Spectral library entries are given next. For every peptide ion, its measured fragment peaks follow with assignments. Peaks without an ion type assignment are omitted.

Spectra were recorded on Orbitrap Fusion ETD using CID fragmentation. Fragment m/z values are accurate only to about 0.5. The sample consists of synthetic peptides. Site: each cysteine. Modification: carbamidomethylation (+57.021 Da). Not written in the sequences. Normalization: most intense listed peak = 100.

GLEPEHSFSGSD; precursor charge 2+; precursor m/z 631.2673
'221.13','5' = y2
'278.07','5' = y3
'300.12','10' = b3
'347.12','5' = y4-H2O
'365.20','8' = y4
'433.22','9' = y8++
'481.72','12' = y9++
'512.22','7' = y5
'526.27','4' = b5
'546.36','15' = y10++
'564.81','54' = b11++
'622.36','86' = prec-H2O++
'663.30','5' = b6
'736.30','5' = y7
'897.44','29' = b8
'898.36','6' = b8 iso1
'944.34','10' = y9-H2O
'962.37','100' = y9
'963.35','23' = y9 iso1
'984.42','20' = b9
'985.41','7' = b9 iso1
'1041.41','12' = b10
'1091.42','10' = y10
Estimated probability: 0.90

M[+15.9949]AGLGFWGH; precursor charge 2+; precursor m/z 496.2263
'191.06','12' = a2
'213.14','10' = y2
'219.06','29' = b2
'276.08','25' = b3
'361.18','21' = a4
'389.20','31' = b4
'390.30','4' = b4 iso1
'399.20','20' = y3
'446.26','10' = b5
'447.42','4' = b5 iso1
'487.20','47' = prec-H2O++
'546.21','13' = y4
'593.28','9' = b6
'603.26','100' = y5
'604.29','20' = y5 iso1
'716.38','21' = y6
'717.36','6' = y6 iso1
'773.38','57' = y7
'774.32','15' = y7 iso1
'779.35','5' = b7
'844.39','7' = y8
Estimated probability: 0.99

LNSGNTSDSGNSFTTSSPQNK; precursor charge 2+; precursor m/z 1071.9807
'486.27','100' = y4 or b5
'573.31','59' = y5
'574.36','11' = y5 iso1
'660.31','50' = y6
'661.33','22' = y6 iso1
'761.34','79' = y7
'762.38','20' = y7 iso1
'772.38','15' = b8-NH3
'789.35','31' = b8
'859.35','11' = b9-NH3
'862.43','96' = y8
'863.47','41' = y8 iso1
'915.19','26' = y18++
'958.68','63' = y19++
'1009.49','44' = y9
'1010.50','22' = y9 iso1
'1047.42','20' = b11
'1048.44','14' = b11 iso1
'1063.21','50' = prec-H2O++
'1096.55','46' = y10
'1097.58','18' = y10 iso1
'1210.55','18' = y11
'1211.58','13' = y11 iso1
'1263.54','15' = b13-H2O
'1264.49','17' = b13-NH3
'1267.63','38' = y12
'1268.61','35' = y12 iso1
'1281.57','16' = b13
'1354.63','71' = y13
'1355.61','48' = y13 iso1
'1364.50','13' = b14-H2O
'1365.56','18' = b14-NH3
'1382.62','16' = b14
'1465.56','15' = b15-H2O
'1469.58','41' = y14
'1470.65','30' = y14 iso1
'1553.70','21' = b16-NH3
'1556.74','38' = y15
'1557.68','32' = y15 iso1
'1570.63','15' = b16
'1639.67','18' = b17-H2O
'1640.69','34' = b17-NH3 or y16-NH3
'1657.77','42' = y16
'1658.75','36' = y16 iso1
Estimated probability: 0.99

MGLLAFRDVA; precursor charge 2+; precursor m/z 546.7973
'284.14','5' = b3-H2O
'302.13','26' = b3
'387.22','14' = a4
'397.19','8' = b4-H2O
'415.23','21' = b4
'416.21','5' = b4 iso1
'452.76','11' = y8++ or b8++
'458.27','10' = a5
'460.24','12' = y4
'481.37','6' = y9++
'486.24','25' = b5
'502.40','100' = b9++
'537.54','48' = prec-H2O++
'607.35','45' = y5
'608.31','7' = y5 iso1
'633.43','7' = b6
'678.34','54' = y6
'679.33','11' = y6 iso1
'789.41','7' = b7
'791.46','26' = y7
'792.41','7' = y7 iso1
'904.47','13' = y8 or b8
Estimated probability: 0.99

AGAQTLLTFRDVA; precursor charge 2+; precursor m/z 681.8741
'460.29','9' = y4
'524.31','11' = b6-H2O
'542.28','10' = b6
'587.93','41' = b11++
'607.35','18' = y5
'608.46','7' = y5 iso1
'628.52','52' = b12-H2O++
'637.50','100' = b12++ or y12-H2O++
'655.32','16' = b7
'656.24','4' = b7 iso1
'672.77','40' = prec-H2O++
'708.37','28' = y6
'709.41','6' = y6 iso1
'738.47','6' = b8-H2O
'756.45','8' = b8
'821.46','28' = y7
'822.53','6' = y7 iso1
'885.50','5' = b9-H2O
'903.52','5' = b9
'934.56','8' = y8
'1035.51','7' = y9
'1059.57','11' = b10
'1174.60','10' = b11
Estimated probability: 0.99

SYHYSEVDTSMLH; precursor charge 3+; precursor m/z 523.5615
'352.18','8' = y6++
'392.83','17' = y7-H2O++
'400.24','10' = y3
'433.84','37' = b7++
'466.40','14' = y8++
'487.26','18' = y4
'491.23','28' = b8++
'517.46','100' = prec-H2O+++
'541.83','14' = b9++
'588.22','13' = y5
'703.27','19' = y6
'767.27','17' = b6
'802.39','8' = y7
'866.33','9' = b7
Estimated probability: 0.99